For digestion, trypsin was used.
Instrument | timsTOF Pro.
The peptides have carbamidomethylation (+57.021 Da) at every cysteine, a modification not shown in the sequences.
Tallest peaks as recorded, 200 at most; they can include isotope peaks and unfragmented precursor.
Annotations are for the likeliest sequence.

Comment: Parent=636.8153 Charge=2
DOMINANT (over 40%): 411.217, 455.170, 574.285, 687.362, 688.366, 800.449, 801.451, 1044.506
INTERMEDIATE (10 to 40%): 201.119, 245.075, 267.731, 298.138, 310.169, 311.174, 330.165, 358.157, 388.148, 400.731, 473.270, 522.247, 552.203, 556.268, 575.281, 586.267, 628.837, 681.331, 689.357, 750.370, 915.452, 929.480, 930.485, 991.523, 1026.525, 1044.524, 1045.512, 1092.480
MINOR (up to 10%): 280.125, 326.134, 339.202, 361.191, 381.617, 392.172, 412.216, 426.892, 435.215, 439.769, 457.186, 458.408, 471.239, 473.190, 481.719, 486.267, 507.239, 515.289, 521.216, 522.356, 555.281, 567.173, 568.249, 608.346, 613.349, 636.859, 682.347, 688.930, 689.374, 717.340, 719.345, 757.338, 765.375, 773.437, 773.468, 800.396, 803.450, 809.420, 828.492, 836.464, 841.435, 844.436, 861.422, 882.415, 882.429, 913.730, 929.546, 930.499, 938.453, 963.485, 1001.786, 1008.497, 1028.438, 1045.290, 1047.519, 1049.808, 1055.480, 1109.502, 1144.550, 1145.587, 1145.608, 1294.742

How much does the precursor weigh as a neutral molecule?
A neutral mass of 1271.616 Da follows from (m/z − 1.00728) × 2.

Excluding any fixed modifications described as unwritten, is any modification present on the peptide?
The answer is no.

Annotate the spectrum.
310.169 = y(2) +YK | 411.217 = y(3) +T | 574.285 = y(4) +Y | 687.362 = y(5) +L | 800.449 = y(6) +L | 400.731 = y(6)^2 | 929.480 = y(7) +E | 1044.524 = y(8) +D | 473.190 = b(4) | 586.267 = b(5) +L | 963.485 = b(8) +LYT | 556.268 = y(4)-H2O | 1026.525 = y(8)-H2O | 326.134 = b(3)-H2O | 455.170 = b(4)-H2O | 568.249 = b(5)-H2O | 681.331 = b(6)-H2O | 201.119 = a(2) | 358.157 = internal DEL | 471.239 = internal DELL | 311.174 = y(2) 13C | 688.366 = y(5) 13C | 689.374 = y(5) 13C2 | 930.485 = y(7) 13C

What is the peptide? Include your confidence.
EVDELLYTYK 99%

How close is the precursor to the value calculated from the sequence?
Theoretical m/z = 636.8215, thus error = -9.8 ppm.

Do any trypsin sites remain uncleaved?
There are none.

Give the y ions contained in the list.
y2, y3, y4, y5, y6, y7 and y8.

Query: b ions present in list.
b4, b5 and b8.